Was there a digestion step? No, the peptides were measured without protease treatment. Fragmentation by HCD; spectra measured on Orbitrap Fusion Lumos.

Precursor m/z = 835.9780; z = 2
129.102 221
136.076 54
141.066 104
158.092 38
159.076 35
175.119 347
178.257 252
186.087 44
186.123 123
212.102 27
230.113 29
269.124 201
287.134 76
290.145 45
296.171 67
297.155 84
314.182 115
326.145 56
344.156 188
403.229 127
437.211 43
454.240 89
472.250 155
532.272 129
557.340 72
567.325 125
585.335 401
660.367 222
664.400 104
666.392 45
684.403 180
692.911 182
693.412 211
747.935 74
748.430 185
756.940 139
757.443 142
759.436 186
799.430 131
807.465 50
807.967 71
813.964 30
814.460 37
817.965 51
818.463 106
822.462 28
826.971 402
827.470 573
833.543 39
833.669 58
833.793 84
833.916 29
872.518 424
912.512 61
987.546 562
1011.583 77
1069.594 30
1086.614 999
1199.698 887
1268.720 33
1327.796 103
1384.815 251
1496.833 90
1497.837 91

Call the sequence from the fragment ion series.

The neutral mass calculated from the precursor m/z 835.9780 and charge 2+ is 1669.941 Da.

The y ions, taken from the C-terminus, build up from water plus a proton (19.018):
y1 175.119: +156.101 = R
y2 290.145: +115.026 = D
y3 403.229: +113.084 = L/I
y4 532.272: +129.043 = E
y5 660.367: +128.095 = K
y6 759.436: +99.069 = V
y7 872.518: +113.082 = L/I
y8 987.546: +115.028 = D
y9 1086.614: +99.068 = V
y10 1199.698: +113.084 = L/I
y11 1327.796: +128.098 = K
y12 1384.815: +57.019 = G
End of the y ladder to MH+: 286.13 = an unresolved gap

b series read N-terminus first; origin at a proton (1.007):
b2 159.076: +158.069 = perhaps A + S, or G + T (order unknown)
b3 287.134: +128.058 = Q
b4 344.156: +57.022 = G
b5 472.250: +128.094 = K
b6 585.335: +113.085 = L/I
b7 684.403: +99.068 = V
b8 799.430: +115.027 = D
b9 912.512: +113.082 = L/I
b10 1011.583: +99.071 = V
b12 1268.720: +257.137 = perhaps E + K, or R + T (order unknown)
b14 1496.833: +228.113 = perhaps D + L/I, or E + V, or M + P (order unknown)
Delta mass, final b ion to full peptide (MH+ minus water): 156.11 = R

These steps get as far as (158.069 Da)QGKLVDLVKELDR, leaving the gaps open. L is written for L/I.

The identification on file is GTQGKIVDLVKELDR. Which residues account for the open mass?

Gap 158.069 -> GT (158.069)
Total: 1669.936 Da calculated, 1669.941 Da from the precursor.

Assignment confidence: 0.99
Annotated peaks: 1086.614 = y9 | 1199.698 = y10 | 827.470 = precursor-H2O(2+) iso1 | 987.546 = y8 | 872.518 = y7 | 826.971 = precursor-H2O(2+) | 585.335 = b6 | 175.119 = y1 | 1384.815 = y12 | 660.367 = y5 | 693.412 = y12(2+) iso1 | 269.124 = b3-H2O | 344.156 = b4 | 759.436 = y6 | 748.430 = y13-NH3(2+) | 692.911 = y12(2+) | 684.403 = b7 | 472.250 = b5 | 757.443 = y13(2+) iso1 | 756.940 = y13(2+) | 799.430 = b8 | 532.272 = y4 | 403.229 = y3 | 567.325 = b6-H2O | 186.123 = int. GK | 314.182 = int. QGK | 141.066 = b2-H2O | 664.400 = y11(2+) | 1327.796 = y11 | 1497.837 = b14 iso1 | 1496.833 = b14 | 454.240 = b5-H2O | 1011.583 = b10 | 287.134 = b3 | 747.935 = y13-H2O(2+) | 557.340 = a6 | 807.967 = y14(2+) iso1 | 912.512 = b9 | 326.145 = b4-H2O | 807.465 = y14(2+) | 290.145 = y2 | 666.392 = b7-H2O | 186.087 = int. QG | 158.092 = y1-NH3 | 159.076 = b2 | 1268.720 = b12 | 1069.594 = y9-NH3 | 230.113 = int. TQ | 212.102 = int. TQ-H2O